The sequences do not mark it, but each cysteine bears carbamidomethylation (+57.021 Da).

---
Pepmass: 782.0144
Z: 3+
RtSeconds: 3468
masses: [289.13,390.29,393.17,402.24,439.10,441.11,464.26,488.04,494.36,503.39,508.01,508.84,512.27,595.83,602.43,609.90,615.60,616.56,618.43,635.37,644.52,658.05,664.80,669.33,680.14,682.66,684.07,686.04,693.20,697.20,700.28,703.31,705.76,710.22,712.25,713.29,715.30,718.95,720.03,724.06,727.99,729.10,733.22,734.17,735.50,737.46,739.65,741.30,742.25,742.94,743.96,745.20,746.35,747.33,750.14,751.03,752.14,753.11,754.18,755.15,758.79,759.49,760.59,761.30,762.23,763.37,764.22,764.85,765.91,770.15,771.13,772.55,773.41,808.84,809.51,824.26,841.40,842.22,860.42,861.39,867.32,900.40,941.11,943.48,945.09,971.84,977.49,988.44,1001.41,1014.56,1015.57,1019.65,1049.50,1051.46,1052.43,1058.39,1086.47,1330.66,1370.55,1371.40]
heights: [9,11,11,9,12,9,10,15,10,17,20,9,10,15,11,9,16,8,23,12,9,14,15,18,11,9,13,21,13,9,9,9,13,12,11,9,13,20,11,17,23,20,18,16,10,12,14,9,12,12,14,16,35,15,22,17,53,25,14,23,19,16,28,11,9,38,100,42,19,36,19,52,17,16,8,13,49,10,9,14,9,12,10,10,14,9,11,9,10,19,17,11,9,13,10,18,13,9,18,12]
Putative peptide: NDYATM[Dioxidation]LPDSTEIDQDTINR (confidence 85%)
Modified residues: dioxidation on M6
Chemical formula: C95H150N26O41S
Theoretical neutral mass: 2343.0172 Da
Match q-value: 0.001
Residues whose order the peaks leave open: N1-Y3, T5-M6, P8-E12, N19-R20
Fragment assignments:
289.13 y2+
402.24 y3+
503.39 y4+
618.43 y5+
746.35 y6+
861.39 y7+
752.14 y13++
808.84 y14++
941.11 y16++
393.17 b3+
464.26 b4+
841.40 b7+
1370.55 b12+
686.04 b12++
742.25 b13++
971.84 b17++
710.22 b6-H2O+
747.33 y6+ isotope
842.22 b7+ isotope
1371.40 b12+ isotope

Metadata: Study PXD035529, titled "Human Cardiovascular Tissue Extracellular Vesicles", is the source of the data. Recorded for this sample: organism: Homo sapiens; material: aortic valve tissue extracellular vesicles. Proteins were cut into peptides with trypsin. Setup: Orbitrap Fusion Lumos, CID. The fragment scans are low resolution (about ±0.5 m/z).